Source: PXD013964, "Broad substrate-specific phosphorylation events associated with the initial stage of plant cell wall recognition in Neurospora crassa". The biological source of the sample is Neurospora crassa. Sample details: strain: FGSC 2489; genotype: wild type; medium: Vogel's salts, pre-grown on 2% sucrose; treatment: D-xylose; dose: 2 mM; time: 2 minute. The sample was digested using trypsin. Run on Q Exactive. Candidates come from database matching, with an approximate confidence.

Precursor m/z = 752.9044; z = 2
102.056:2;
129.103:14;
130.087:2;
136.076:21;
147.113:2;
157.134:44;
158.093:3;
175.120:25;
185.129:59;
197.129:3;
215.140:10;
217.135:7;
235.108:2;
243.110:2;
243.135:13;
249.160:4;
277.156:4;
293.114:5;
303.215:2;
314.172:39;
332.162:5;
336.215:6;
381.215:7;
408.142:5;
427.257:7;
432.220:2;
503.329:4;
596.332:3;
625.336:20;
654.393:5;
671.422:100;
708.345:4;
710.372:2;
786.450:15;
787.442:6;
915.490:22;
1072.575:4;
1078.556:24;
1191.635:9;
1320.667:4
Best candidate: ALELYEDPASIKR
P(correct): 99%
Precursor error: +0.6 ppm
Intensity explained: 83%
Backbone bonds with an ion: 9 of 12
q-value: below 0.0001
Protein match: Clathrin heavy chain (NCU02510, Q7SHV2)
Protein's organism: Neurospora crassa
Neutral mass: 1503.794 Da
Annotation:
102.056,imm. E
136.076,imm. Y
157.134,a2+
158.093,y1-NH3+
175.120,y1+
185.129,b2+
215.140,LE-CO internal
243.135,LE internal
249.160,LY-CO internal
277.156,LY internal
293.114,YE internal
303.215,y2+
314.172,b3+
336.215,y6++
408.142,YED internal
427.257,b4+
503.329,y4+
654.393,y6-NH3+
671.422,y6+
786.450,y7+
915.490,y8+
1078.556,y9+
1191.635,y10+